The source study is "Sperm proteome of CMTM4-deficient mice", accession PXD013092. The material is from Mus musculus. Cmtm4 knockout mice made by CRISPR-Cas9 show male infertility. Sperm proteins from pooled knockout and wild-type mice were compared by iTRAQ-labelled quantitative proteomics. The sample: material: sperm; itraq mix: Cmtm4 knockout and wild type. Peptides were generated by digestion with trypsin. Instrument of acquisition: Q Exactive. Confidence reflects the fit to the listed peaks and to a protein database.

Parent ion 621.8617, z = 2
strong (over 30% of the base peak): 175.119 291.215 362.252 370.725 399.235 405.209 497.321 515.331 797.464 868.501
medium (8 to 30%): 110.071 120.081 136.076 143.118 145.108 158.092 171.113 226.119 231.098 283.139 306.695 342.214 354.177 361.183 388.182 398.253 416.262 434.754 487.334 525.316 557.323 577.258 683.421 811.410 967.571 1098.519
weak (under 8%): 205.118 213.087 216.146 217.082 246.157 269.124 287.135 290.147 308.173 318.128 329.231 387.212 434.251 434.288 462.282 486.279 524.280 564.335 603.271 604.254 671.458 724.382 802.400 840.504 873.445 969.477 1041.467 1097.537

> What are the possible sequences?
[iTRAQ4plex]-LASVPAGGAVAVS
ID confidence: secure
Lower-ranked matches: n/a

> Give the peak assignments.
205.118 y_2, 329.231 b_2, 416.262 b_3, 515.331 b_4, 683.421 b_6, 797.464 b_8, 868.501 b_9, 967.571 b_10, 398.253 b_3-H2O, 497.321 b_4-H2O, 487.334 a_4, 840.504 a_9, 226.119 int PAG, 283.139 int PAGG, 354.177 int PAGGA, 145.108 cleaved tag

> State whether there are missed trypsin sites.
Zero.

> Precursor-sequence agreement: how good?
The expected m/z is 621.8623, making the error -1.0 ppm.